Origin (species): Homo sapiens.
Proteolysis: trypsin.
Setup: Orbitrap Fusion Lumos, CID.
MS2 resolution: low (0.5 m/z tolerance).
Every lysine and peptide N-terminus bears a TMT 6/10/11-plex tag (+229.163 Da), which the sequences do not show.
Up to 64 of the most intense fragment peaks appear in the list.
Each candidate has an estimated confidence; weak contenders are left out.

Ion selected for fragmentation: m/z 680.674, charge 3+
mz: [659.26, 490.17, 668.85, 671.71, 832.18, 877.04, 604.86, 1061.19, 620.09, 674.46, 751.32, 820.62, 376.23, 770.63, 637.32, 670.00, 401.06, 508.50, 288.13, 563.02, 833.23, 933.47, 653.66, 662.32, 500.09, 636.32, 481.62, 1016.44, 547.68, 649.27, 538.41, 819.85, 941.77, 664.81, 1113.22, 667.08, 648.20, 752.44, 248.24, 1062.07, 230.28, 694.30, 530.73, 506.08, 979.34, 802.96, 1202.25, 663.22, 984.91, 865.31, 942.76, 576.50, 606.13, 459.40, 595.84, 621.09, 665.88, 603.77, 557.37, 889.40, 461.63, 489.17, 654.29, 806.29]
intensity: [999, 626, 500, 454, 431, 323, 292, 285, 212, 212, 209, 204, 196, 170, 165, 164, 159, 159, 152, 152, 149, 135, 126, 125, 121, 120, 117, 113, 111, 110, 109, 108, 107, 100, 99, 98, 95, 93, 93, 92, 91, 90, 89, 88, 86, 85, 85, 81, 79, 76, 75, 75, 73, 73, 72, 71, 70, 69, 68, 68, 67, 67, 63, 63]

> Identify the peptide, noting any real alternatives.
- EFGGPDGGDGGNGGHVILR [secure]

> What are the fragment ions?
y2 (288.13) | y7++ (376.23) | y3 (401.06) | y9++ (461.63) | y10++ (490.17) | y4 (500.09) | b2 (506.08) | y11++ (547.68) | b3 (563.02) | y12++ (576.50) | y13-H2O++ (595.84) | y13++ (604.86) | b4 (620.09) | b4 isotope (621.09) | b12-H2O++ (636.32) | y5 (637.32) | y14++ (662.32) | b13-H2O++ (664.81) | y6 (694.30) | y7 (751.32) | y7 isotope (752.44) | b15++ (770.63) | b16++ (820.62) | b6 (832.18) | b6 isotope (833.23) | y8 (865.31) | b17++ (877.04) | b7 (889.40) | b18++ (933.47) | y10 (979.34) | b9 (1061.19) | b9 isotope (1062.07)

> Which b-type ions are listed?
b2, b3, b4, b6, b7, b9, b15, b16, b17 and b18.